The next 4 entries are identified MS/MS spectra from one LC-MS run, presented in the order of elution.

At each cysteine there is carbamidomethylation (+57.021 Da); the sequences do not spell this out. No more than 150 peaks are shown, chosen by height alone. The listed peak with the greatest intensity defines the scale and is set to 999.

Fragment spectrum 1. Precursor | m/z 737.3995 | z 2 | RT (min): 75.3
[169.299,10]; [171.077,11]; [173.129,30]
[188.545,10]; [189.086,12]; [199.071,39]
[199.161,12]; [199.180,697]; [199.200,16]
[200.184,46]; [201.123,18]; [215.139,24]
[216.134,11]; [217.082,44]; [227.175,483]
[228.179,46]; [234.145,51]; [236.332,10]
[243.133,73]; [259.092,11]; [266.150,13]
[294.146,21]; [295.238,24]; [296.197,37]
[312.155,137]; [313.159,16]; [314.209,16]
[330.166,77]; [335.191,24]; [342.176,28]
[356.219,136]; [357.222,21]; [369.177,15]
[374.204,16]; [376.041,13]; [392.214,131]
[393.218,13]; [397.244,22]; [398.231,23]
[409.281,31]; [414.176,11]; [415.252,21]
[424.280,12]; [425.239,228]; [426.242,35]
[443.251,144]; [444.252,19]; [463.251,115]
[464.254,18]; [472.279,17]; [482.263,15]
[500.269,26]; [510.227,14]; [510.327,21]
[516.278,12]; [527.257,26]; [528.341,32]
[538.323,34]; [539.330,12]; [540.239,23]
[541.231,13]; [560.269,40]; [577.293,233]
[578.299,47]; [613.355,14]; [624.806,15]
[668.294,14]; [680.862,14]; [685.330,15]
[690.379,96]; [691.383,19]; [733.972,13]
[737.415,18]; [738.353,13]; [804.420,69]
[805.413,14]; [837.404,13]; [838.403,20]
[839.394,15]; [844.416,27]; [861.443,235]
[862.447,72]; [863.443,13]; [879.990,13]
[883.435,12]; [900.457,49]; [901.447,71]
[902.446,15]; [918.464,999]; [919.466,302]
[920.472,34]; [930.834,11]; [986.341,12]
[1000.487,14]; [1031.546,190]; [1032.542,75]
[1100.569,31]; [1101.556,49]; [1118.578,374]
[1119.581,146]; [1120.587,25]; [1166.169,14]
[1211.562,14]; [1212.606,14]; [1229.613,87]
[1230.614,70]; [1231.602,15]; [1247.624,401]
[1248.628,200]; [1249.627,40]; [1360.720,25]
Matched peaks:
234.145 y2
335.191 y3
392.214 y4
463.251 y5
577.293 y6
690.379 y7
804.420 y8
861.443 y9
918.464 y10
1031.546 y11
516.278 y11^2+
1118.578 y12
1247.624 y13
680.862 y14^2+
227.175 b2
356.219 b3
443.251 b4
613.355 b6
216.134 y2-18
374.204 y4-18
560.269 y6-17
844.416 y9-17
900.457 y10-18
1100.569 y12-18
1101.556 y12-17
1229.613 y13-18
425.239 b4-18
538.323 b5-18
199.180 a2
171.077 int. TS-18
173.129 int. SL-28
189.086 int. TS
199.071 int. ES-18
201.123 int. SL
215.139 int. IE-28
217.082 int. ES
243.133 int. IE
312.155 int. IES-18
330.166 int. IES
342.176 int. NIN
200.184 a2 isotope
228.179 b2 isotope
313.159 int. IES-18 isotope
357.222 b3 isotope
393.218 y4 isotope
426.242 b4-18 isotope
444.252 b4 isotope
464.254 y5 isotope
539.330 b5-18 isotope
578.299 y6 isotope
691.383 y7 isotope
862.447 y9 isotope
919.466 y10 isotope
920.472 y10 2nd isotope
1032.542 y11 isotope
1119.581 y12 isotope
1120.587 y12 2nd isotope
1230.614 y13-18 isotope
1248.628 y13 isotope
1249.627 y13 2nd isotope
Call: IIESLGGNINAGTSK [99%]
Modifications: none
Precursor error: +0.7 ppm
Bonds covered: 13 of 14
Precursor neutral mass: 1472.784 Da

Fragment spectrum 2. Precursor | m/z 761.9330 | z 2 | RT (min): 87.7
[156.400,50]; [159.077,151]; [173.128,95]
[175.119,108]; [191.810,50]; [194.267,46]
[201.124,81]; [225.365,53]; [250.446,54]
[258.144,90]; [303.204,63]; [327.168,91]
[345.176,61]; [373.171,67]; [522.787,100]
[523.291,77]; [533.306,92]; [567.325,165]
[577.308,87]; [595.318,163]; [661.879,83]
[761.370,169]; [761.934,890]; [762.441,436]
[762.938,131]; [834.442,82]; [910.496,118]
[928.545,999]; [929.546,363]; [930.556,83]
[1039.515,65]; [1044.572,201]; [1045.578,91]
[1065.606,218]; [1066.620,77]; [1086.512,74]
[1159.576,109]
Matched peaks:
175.119 y1
928.545 y8
1065.606 y9
533.306 y9^2+
661.879 y12^2+
201.124 b2
258.144 b3
345.176 b4
595.318 b6
327.168 b4-18
577.308 b6-18
173.128 a2
567.325 a6
761.934 p^2+
762.441 p^2+ isotope
762.938 p^2+ 2nd isotope
929.546 y8 isotope
930.556 y8 2nd isotope
Call: TVGSLHPITVTLER [90%]
Modifications: none
Precursor error: -0.0 ppm
Bonds covered: 6 of 13
Precursor neutral mass: 1521.851 Da

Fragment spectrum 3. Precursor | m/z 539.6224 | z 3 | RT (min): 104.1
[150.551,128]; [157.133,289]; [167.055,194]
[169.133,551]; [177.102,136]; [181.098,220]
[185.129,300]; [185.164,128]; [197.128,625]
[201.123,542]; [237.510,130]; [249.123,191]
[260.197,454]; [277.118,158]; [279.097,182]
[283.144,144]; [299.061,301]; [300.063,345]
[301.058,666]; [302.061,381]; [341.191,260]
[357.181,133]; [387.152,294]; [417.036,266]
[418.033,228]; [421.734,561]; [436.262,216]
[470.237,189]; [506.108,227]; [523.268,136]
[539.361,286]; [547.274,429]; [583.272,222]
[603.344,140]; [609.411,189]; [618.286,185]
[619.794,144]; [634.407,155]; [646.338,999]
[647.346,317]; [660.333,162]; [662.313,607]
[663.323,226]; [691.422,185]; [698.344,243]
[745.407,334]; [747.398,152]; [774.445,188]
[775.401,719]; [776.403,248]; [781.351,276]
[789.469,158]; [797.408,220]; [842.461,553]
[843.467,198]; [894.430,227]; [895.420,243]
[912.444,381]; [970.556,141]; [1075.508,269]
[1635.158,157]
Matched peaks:
260.197 y2
547.274 y5
646.338 y6
745.407 y7
842.461 y8
421.734 y8^2+
662.313 b6
775.401 b7
747.398 a7
387.152 int. EEAG
583.272 int. PVVGDD
647.346 y6 isotope
776.403 b7 isotope
843.467 y8 isotope
Call: KFEEAGIPVVGDDIK [90%]
Modifications: none
Precursor error: -0.2 ppm
Bonds covered: 6 of 14
Precursor neutral mass: 1615.845 Da
Probably co-isolated: KVHLGVGPTTEEGFYYDVEVEGHK/5 at m/z 538.87, with y3 341.191, y4 470.237, b6 634.407, b7 691.422, y6 698.344, y8 912.444, y9 1075.508

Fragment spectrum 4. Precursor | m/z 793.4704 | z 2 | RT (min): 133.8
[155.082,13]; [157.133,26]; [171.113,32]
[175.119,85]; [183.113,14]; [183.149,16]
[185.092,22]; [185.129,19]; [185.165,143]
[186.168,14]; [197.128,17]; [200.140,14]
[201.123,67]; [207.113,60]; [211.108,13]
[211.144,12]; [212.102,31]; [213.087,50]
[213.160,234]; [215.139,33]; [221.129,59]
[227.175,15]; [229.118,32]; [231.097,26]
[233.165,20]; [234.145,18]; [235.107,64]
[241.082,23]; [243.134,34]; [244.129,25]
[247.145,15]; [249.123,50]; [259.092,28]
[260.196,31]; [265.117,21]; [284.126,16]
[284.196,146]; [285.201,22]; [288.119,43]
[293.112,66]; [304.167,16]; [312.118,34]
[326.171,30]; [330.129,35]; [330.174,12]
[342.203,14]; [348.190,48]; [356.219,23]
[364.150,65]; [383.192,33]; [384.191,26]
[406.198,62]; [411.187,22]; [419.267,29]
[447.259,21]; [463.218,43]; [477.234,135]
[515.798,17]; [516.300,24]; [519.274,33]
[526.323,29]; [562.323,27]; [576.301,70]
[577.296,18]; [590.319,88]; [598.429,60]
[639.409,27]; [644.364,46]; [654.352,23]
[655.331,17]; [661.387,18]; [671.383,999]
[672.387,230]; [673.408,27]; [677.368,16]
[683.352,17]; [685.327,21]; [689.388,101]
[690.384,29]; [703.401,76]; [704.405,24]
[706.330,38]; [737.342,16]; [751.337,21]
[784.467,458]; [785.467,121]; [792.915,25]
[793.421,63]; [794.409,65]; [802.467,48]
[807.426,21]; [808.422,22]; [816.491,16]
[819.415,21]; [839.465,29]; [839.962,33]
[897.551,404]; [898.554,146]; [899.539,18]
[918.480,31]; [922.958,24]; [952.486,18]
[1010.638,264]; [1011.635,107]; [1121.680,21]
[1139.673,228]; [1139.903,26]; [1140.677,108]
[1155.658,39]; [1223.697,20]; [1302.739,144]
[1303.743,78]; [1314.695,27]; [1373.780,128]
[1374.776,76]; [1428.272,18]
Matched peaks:
175.119 y1
671.383 y6
784.467 y7
897.551 y8
1010.638 y9
1139.673 y10
1302.739 y11
1373.780 y12
213.160 b2
284.196 b3
447.259 b4
576.301 b5
689.388 b6
802.467 b7
654.352 y6-17
185.165 a2
419.267 a4
661.387 a6
157.133 int. LA-28
183.149 int. IP-28
185.129 int. LA
207.113 int. AY-28
211.144 int. IP
212.102 int. PN
215.139 int. EL-28
227.175 int. LL
235.107 int. AY
243.134 int. EL
265.117 int. YE-28
293.112 int. YE
348.190 int. LAY
356.219 int. ELL
364.150 int. AYE
406.198 int. YEL
477.234 int. LAYE
186.168 a2 isotope
285.201 b3 isotope
672.387 y6 isotope
785.467 y7 isotope
898.554 y8 isotope
1011.635 y9 isotope
1140.677 y10 isotope
1303.743 y11 isotope
1374.776 y12 isotope
Call: VLAYELLIPNTAIR [99%]
Modifications: none
Precursor error: +1.5 ppm
Bonds covered: 8 of 13
Precursor neutral mass: 1584.926 Da

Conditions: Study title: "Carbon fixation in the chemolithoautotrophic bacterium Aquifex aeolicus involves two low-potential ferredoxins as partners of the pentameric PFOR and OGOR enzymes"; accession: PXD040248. Species: Aquifex aeolicus. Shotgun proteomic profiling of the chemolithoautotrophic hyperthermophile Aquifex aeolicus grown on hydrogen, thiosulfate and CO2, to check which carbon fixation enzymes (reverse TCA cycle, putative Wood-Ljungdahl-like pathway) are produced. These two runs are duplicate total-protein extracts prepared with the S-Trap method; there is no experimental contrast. Conditions of this sample: strain: VF5; material: cells; medium: SME mineral medium with H2/CO2 and thiosulfate; time: late exponential phase; extract: soluble fraction. For digestion, trypsin was used. Instrument: Q Exactive; fragmentation: HCD.